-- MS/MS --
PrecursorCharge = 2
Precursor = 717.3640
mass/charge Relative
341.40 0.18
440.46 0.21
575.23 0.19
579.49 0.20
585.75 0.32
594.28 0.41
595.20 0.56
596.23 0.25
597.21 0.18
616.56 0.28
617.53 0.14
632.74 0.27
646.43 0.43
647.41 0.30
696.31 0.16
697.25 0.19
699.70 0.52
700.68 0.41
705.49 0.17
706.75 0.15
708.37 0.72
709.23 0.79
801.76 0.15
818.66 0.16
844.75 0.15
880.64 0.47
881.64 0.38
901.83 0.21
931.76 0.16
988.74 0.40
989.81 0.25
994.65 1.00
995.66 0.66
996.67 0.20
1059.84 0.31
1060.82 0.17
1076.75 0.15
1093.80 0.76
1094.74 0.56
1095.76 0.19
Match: GLAVVNGDEWAFR
Conf.: 99%
Mods: none | Theoretical neutral mass: 1432.7099 Da | Precursor error: +2.5 ppm | Bond coverage: 5 of 12 | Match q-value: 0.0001 | Measured neutral mass: 1432.713 Da
Identified fragments: y4 (579.49); y7 (880.64); y8 (994.65); y9 (1093.80); y11²⁺ (632.74); b4 (341.40); b5 (440.46); y9-NH3 (1076.75); y8+i (995.66); y9+i (1094.74)

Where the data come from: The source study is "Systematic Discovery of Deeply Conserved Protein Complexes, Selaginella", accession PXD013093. The biological material was derived from Selaginella moellendorffii. Experimental condition: run type: fraction series; material: green tissue; extract: native protein extract, size exclusion chromatography; fraction: SEC fraction 20. The protein sample was treated with trypsin for digestion. For these measurements the instrument was Orbitrap Fusion Lumos. MS2 resolution: low (0.5 m/z tolerance).